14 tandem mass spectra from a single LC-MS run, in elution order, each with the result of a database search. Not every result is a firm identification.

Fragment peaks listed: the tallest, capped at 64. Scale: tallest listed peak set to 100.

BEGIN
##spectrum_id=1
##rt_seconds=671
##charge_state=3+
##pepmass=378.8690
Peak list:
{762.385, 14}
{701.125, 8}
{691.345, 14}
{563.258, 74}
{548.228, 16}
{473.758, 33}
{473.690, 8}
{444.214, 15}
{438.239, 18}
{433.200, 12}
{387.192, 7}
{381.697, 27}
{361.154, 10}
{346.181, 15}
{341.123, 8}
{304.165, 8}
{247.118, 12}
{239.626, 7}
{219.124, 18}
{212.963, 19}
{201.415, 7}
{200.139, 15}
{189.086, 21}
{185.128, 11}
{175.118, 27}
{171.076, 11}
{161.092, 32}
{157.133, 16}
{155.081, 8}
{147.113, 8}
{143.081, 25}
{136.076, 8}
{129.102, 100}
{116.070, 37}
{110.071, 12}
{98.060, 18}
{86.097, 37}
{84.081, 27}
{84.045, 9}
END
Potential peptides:
1. STALAKPQM(diox)R [good, 85%]
Modifications: dioxidation on M9 | Elemental formula: C46H83N15O16S | Species: Bos taurus | Precursor neutral mass: 1133.585 Da
Fragment ions: 84.045 = Q-NH3 immonium, 84.081 = K-NH3 immonium, 86.097 = L/I immonium, 157.133 = int AL-CO, 161.092 = a2, 171.076 = b2-H2O, 175.118 = y1, 185.128 = int AL, 189.086 = b2, 200.139 = int AK, 346.181 = y5++, 381.697 = y6++, 438.239 = y7++, 473.758 = y8++, 563.258 = y4, 691.345 = y5, 762.385 = y6

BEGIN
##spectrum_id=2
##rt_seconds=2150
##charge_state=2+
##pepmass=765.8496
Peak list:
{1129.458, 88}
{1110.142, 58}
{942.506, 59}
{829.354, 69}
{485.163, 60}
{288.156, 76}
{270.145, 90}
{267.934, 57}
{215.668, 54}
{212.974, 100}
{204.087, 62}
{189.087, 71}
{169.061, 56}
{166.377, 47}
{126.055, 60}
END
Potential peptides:
1. TSVLNDAYENM(ox)TR with an M+1 precursor [good, 90%]
Modifications: oxidation on M11 | Elemental formula: C62H100N18O25S | Species: Bos taurus | Precursor neutral mass: 1529.685 Da (M+1 peak)
Fragment ions: 189.087 = b2, 270.145 = b3-H2O, 288.156 = b3, 829.354 = y6, 1129.458 = y9

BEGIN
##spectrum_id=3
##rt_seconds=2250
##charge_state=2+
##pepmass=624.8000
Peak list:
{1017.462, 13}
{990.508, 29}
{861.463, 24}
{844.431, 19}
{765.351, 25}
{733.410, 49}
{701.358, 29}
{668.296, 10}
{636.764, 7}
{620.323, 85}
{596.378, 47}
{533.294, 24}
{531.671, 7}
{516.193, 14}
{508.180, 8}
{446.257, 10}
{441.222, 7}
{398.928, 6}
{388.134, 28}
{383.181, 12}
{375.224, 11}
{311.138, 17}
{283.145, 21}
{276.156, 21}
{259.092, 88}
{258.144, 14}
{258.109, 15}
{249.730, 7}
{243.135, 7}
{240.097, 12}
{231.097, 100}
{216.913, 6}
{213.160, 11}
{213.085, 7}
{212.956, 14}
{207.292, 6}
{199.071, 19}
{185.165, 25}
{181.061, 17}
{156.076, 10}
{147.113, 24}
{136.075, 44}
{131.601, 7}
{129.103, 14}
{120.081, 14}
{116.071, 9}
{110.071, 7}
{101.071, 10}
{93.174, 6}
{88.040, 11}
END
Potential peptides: no peptide assigned
Precursor neutral mass: 1247.585 Da

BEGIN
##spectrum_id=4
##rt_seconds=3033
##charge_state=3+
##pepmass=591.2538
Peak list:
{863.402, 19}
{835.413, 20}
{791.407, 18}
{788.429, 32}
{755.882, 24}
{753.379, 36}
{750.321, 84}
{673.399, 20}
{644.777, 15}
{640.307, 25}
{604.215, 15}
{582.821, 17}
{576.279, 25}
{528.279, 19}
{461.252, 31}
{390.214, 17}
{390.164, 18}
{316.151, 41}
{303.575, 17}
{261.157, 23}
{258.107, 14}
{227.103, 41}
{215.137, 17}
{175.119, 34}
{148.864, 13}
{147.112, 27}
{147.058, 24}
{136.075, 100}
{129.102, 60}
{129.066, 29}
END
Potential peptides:
1. AGEPEYSC(pam)IC(pam)DAGWK with an M+1 precursor [firm, 99%]
Modifications: propionamide on C8 and propionamide on C10 | Elemental formula: C76H111N19O26S2 | Species: Bos taurus | Precursor neutral mass: 1770.740 Da (M+1 peak)
Fragment ions: 129.066 = b2, 129.102 = y1-H2O, 136.075 = Y immonium, 147.112 = y1, 258.107 = b3, 390.164 = int PEY, 390.214 = y3, 461.252 = y4, 576.279 = y5, 750.321 = y6, 863.402 = y7

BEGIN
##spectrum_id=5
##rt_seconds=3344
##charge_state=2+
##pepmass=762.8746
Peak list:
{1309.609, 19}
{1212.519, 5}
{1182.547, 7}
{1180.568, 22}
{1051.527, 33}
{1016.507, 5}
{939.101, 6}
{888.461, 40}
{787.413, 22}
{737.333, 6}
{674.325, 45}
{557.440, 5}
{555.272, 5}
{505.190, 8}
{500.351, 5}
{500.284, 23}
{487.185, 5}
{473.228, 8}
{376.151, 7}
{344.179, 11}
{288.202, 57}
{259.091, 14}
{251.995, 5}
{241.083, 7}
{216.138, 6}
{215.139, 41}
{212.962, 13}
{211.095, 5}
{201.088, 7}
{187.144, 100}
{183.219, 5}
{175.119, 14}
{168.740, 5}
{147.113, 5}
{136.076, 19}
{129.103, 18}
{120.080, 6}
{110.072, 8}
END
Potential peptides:
1. TIEEYTIC(pam)PDLR with an M+1 precursor [firm, 99%]
Modifications: propionamide on C8 | Elemental formula: C66H106N16O23S | Species: Bos taurus | Precursor neutral mass: 1523.735 Da (M+1 peak)
Fragment ions: 136.076 = Y immonium, 175.119 = y1, 187.144 = a2, 215.139 = b2, 241.083 = int EE-H2O, 259.091 = int EE, 288.202 = y2, 344.179 = b3, 473.228 = b4, 500.284 = y4, 674.325 = y5, 737.333 = b6, 787.413 = y6, 888.461 = y7, 1051.527 = y8, 1180.568 = y9, 1309.609 = y10

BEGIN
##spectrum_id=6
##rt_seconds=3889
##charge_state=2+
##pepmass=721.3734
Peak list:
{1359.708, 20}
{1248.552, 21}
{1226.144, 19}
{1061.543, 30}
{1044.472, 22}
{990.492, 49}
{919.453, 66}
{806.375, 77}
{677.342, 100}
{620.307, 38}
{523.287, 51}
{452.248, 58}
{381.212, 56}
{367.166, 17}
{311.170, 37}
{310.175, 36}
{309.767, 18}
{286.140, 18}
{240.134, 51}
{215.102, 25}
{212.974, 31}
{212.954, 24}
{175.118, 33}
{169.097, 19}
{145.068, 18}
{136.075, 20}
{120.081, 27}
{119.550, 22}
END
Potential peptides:
1. (fo)-ALPAAAIEGPAYNR [good, 90%]
Modifications: formylation on the N-terminus | Elemental formula: C64H100N18O20 | Species: Bos taurus | Precursor neutral mass: 1440.732 Da
Fragment ions: 136.075 = Y immonium, 169.097 = int PA, 175.118 = y1, 240.134 = int PAA, 310.175 = b3, 311.170 = int PAAA, 381.212 = b4, 452.248 = b5, 523.287 = b6, 620.307 = y5, 677.342 = y6, 806.375 = y7, 919.453 = y8, 990.492 = y9, 1061.543 = y10

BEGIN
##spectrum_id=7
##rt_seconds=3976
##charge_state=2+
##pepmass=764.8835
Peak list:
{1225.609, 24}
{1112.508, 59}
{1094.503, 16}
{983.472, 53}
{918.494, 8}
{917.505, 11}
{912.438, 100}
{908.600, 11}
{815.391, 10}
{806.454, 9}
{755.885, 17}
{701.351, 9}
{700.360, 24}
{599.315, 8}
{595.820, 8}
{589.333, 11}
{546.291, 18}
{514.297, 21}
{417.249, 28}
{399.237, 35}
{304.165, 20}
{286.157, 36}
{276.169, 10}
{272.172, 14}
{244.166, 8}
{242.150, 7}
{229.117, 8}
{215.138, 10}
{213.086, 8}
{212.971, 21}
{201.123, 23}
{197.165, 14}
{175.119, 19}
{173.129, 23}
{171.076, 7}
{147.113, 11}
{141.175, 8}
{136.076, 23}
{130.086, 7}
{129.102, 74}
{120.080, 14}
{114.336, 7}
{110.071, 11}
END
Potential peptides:
1. (fo)-FKLEAPDADELPR [good, 85%]
2. FK(fo)LEAPDADELPR [speculative, 5%]
Modifications: formylation on the N-terminus | Elemental formula: C68H105N17O23 | Species: Bos taurus | Precursor neutral mass: 1527.752 Da
Fragment ions under the best match: 120.080 = F immonium, 175.119 = y1, 213.086 = int PD, 272.172 = y2, 276.169 = a2, 286.157 = b2-H2O, 304.165 = b2, 399.237 = b3-H2O, 417.249 = b3, 514.297 = y4, 546.291 = b4, 599.315 = b5-H2O, 700.360 = y6, 755.885 = parent-H2O++, 815.391 = y7, 912.438 = y8, 983.472 = y9, 1094.503 = y10-H2O, 1112.508 = y10, 1225.609 = y11

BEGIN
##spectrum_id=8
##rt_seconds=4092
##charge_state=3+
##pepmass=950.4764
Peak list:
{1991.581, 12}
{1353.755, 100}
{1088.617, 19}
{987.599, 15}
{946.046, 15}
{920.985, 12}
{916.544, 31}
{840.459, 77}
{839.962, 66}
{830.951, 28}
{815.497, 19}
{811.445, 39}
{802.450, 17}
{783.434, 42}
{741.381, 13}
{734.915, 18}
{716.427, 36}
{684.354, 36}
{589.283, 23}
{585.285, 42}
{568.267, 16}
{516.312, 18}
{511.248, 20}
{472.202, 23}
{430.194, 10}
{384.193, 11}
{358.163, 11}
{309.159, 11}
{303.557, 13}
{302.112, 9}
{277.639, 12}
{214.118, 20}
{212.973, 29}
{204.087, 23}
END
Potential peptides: unidentified
Precursor neutral mass: 2848.407 Da

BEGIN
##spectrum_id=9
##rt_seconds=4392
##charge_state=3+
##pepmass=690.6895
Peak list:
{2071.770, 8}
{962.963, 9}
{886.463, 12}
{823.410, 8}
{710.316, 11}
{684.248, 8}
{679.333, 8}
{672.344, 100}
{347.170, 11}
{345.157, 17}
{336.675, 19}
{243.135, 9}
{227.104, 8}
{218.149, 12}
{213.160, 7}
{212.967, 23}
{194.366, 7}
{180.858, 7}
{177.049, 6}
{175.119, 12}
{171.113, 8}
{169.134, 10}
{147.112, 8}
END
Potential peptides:
1. FAQYAEIVNFTLPNGTQR with an M+1 precursor [good, 90%]
Modifications: none | Elemental formula: C94H141N25O28 | Species: Bos taurus | Precursor neutral mass: 2069.047 Da (M+1 peak)
Fragment ions: 175.119 = y1, 213.160 = int IV, 243.135 = int EI, 336.675 = y6++, 347.170 = b3, 672.344 = y6, 710.316 = b6

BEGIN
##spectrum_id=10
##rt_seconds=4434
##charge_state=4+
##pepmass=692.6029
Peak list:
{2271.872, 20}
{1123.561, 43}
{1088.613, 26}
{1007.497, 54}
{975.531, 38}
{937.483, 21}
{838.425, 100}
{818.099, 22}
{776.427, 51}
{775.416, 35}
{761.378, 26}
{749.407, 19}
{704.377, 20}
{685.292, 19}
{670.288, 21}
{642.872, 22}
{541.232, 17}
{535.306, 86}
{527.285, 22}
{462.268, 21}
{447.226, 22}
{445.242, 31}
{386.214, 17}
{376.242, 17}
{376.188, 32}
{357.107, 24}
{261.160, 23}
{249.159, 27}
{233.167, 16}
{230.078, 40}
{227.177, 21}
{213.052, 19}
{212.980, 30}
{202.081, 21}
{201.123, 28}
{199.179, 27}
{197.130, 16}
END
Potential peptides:
1. DNSGLSMESIHVPDPVISIAMKPSNK with an M+1 precursor [good, 90%]
Modifications: none | Elemental formula: C118H196N32O40S2 | Species: Bos taurus | Precursor neutral mass: 2766.382 Da (M+1 peak)
Fragment ions: 202.081 = a2, 213.052 = b2-NH3, 230.078 = b2, 357.107 = b4-NH3, 445.242 = y4, 642.872 = y12++, 704.377 = y6, 775.416 = y7, 975.531 = y9, 1088.613 = y10

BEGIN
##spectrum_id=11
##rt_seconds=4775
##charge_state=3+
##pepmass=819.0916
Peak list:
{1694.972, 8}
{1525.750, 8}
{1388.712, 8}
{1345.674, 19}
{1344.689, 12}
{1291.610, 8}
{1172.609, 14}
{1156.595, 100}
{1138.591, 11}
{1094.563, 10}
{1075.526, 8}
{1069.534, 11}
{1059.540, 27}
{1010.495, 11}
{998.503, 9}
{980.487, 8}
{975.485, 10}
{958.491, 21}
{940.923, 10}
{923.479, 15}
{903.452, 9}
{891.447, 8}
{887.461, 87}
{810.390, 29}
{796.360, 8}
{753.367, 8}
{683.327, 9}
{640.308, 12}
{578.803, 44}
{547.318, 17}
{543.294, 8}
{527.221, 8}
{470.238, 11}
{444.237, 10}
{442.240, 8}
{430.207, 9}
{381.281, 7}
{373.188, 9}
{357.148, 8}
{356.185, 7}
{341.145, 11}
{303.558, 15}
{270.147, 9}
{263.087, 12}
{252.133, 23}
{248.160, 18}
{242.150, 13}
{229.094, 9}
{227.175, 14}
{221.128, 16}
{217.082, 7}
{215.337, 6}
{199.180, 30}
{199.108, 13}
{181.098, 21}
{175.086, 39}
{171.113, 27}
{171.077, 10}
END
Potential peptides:
1. GLW(ox)GLVNNAGISTPTAPNEWLTK [good, 90%]
Modifications: oxidation on W3 | Elemental formula: C111H171N29O34 | Species: Bos taurus | Precursor neutral mass: 2454.253 Da
Fragment ions: 171.113 = b2, 181.098 = int TP-H2O, 199.108 = int TP, 229.094 = int NN, 242.150 = int AGI, 248.160 = y2, 252.133 = int PTA-H2O, 270.147 = int PTA, 341.145 = int PNE, 357.148 = int NNAG, 373.188 = b3, 430.207 = b4, 444.237 = y7++, 527.221 = int PNEW, 543.294 = b5, 547.318 = y4, 578.803 = y10++, 640.308 = int PNEWL, 887.461 = y7, 923.479 = b9-H2O, 958.491 = y8, 980.487 = b10-H2O, 998.503 = b10, 1059.540 = y9, 1094.563 = b11-NH3, 1138.591 = y10-H2O, 1156.595 = y10, 1344.689 = y12

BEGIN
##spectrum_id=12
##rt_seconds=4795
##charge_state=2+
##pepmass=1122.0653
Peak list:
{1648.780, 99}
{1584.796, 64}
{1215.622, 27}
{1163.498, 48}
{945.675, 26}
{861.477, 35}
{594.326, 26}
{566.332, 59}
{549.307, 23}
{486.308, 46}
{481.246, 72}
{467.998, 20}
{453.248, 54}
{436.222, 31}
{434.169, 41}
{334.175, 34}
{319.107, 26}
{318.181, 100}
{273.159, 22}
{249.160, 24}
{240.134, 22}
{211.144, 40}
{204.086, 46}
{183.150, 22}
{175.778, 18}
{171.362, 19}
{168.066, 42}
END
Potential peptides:
1. FGLYLPLFKPSASTSQAM(ox)GGGP with an M+1 precursor [tentative, 60%]
Precursor neutral mass: 2242.116 Da (M+1 peak)
Fragment ions: 318.181 = b3, 319.107 = int M(ox)GGG, 334.175 = int GLY, 434.169 = y5, 453.248 = a4, 481.246 = b4, 486.308 = int PLFK, 566.332 = a5, 594.326 = b5, 1163.498 = y13, 1584.796 = y17-CH4SO, 1648.780 = y17

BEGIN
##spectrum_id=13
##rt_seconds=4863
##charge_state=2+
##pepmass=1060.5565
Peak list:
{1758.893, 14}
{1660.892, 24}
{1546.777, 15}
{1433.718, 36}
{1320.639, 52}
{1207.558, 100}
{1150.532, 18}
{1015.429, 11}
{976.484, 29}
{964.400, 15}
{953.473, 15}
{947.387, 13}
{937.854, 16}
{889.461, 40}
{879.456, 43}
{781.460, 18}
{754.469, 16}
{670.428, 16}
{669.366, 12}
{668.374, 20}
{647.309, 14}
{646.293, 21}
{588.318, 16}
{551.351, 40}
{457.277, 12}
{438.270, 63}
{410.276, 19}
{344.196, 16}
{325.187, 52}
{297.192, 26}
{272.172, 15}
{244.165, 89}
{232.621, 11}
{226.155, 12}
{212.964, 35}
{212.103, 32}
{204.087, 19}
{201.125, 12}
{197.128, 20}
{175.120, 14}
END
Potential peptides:
1. LTFPGGLLIGC(pam)SPGFMNVPK with an M+1 precursor [firm, 99%]
Modifications: propionamide on C11 | Elemental formula: C98H155N23O25S2 | Species: Bos taurus | Precursor neutral mass: 2119.098 Da (M+1 peak)
Fragment ions: 197.128 = b2-H2O, 212.103 = int PGG, 226.155 = y2-H2O, 244.165 = y2, 325.187 = int PGGL, 344.196 = b3-H2O, 438.270 = int PGGLL, 457.277 = y4, 551.351 = int PGGLLI, 588.318 = y5, 668.374 = b7-H2O, 781.460 = b8-H2O, 879.456 = y17++, 889.461 = y8, 976.484 = y9, 1150.532 = y10, 1207.558 = y11, 1320.639 = y12, 1433.718 = y13, 1758.893 = b17-H2O

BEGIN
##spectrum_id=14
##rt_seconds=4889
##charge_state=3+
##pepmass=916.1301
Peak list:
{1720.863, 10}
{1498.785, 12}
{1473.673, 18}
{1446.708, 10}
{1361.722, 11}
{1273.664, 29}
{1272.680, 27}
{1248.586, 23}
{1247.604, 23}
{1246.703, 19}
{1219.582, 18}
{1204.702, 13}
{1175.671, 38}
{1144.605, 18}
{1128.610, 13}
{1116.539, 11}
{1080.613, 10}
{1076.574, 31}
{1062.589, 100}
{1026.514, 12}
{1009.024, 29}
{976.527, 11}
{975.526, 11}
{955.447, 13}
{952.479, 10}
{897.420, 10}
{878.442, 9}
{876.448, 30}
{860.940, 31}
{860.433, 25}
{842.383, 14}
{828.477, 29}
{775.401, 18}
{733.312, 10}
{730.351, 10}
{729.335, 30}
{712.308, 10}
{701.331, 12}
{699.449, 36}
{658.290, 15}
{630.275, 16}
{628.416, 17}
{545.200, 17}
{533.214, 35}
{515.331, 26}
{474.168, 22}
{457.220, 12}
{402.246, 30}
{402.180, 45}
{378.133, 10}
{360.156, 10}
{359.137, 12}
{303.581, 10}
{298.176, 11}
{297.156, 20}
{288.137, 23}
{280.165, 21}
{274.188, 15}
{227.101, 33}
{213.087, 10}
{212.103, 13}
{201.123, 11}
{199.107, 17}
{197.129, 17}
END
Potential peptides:
1. IC(pam)NMPVPSLPNM(ox)DAIFSEALLQVR with an M+1 precursor [good, 95%]
Modifications: propionamide on C2 and oxidation on M12 | Elemental formula: C120H197N31O36S3 | Species: Bos taurus | Precursor neutral mass: 2745.368 Da (M+1 peak)
Fragment ions: 197.129 = int PV, 201.123 = int SL, 212.103 = int PN, 274.188 = y2, 280.165 = int PSL-H2O, 288.137 = b2, 298.176 = int PSL, 359.137 = int PNM(ox), 402.180 = b3, 402.246 = y3, 515.331 = y4, 533.214 = b4, 545.200 = int PNM(ox)DA, 628.416 = y5, 630.275 = b5, 658.290 = int PNM(ox)DAI, 699.449 = y6, 712.308 = b6-NH3, 729.335 = b6, 828.477 = y7, 860.433 = y15++, 860.940 = y15++ isotope, 1009.024 = y18++, 1026.514 = b9, 1062.589 = y9, 1175.671 = y10, 1219.582 = b11-H2O, 1246.703 = y11, 1361.722 = y12

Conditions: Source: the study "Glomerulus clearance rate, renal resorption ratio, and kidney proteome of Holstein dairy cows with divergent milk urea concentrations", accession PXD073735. Organism(s): Bos taurus. Experimental condition: strain: German Holstein; material: kidney cortex and medulla; medium: total mixed ration, 15% crude protein. Digestion enzyme: trypsin. Mass spectrometer used: Q Exactive HF.